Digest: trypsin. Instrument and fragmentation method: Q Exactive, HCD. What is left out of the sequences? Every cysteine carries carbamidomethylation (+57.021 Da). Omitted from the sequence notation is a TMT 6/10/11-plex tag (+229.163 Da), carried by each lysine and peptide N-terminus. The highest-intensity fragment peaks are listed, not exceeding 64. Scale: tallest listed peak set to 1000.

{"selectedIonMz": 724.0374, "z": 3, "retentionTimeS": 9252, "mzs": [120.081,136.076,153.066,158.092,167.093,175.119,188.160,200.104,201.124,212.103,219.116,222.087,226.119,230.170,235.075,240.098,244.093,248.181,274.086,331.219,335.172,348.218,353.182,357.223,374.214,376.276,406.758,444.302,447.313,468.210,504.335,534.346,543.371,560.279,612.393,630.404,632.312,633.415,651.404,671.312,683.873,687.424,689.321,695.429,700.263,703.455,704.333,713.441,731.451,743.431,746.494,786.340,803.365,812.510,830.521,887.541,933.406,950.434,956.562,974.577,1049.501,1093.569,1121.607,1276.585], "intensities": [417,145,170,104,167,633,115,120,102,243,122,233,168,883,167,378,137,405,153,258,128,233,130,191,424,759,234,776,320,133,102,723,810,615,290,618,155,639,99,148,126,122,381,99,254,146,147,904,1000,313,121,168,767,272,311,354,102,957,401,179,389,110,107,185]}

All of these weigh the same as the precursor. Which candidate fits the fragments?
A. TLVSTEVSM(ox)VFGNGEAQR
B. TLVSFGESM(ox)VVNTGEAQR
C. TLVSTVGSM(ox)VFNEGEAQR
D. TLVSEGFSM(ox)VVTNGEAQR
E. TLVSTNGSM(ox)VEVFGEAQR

(C)

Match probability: 99%
Fragment ions: immonium F at 120.081 | y1-NH3+ at 158.092 | y1+ at 175.119 | internal-AQ at 200.104 | internal-TV at 201.124 | tag ion at 230.170 | internal-SM(ox) at 235.075 | internal-NE at 244.093 | b1+ at 331.219 | y3+ at 374.214 | b2+ at 444.302 | b3+ at 543.371 | y5+ at 560.279 | b4-H2O+ at 612.393 | b4+ at 630.404 | y6-H2O+ at 671.312 | y6+ at 689.321 | a5+ at 703.455 | b5-H2O+ at 713.441 | b5+ at 731.451 | y7-NH3+ at 786.340 | y7+ at 803.365 | b6-H2O+ at 812.510 | b6+ at 830.521 | b7+ at 887.541 | y8-NH3+ at 933.406 | y8+ at 950.434 | b8-H2O+ at 956.562 | b8+ at 974.577 | y9+ at 1049.501 | b9+ at 1121.607 | y12-CH4SO+ at 1276.585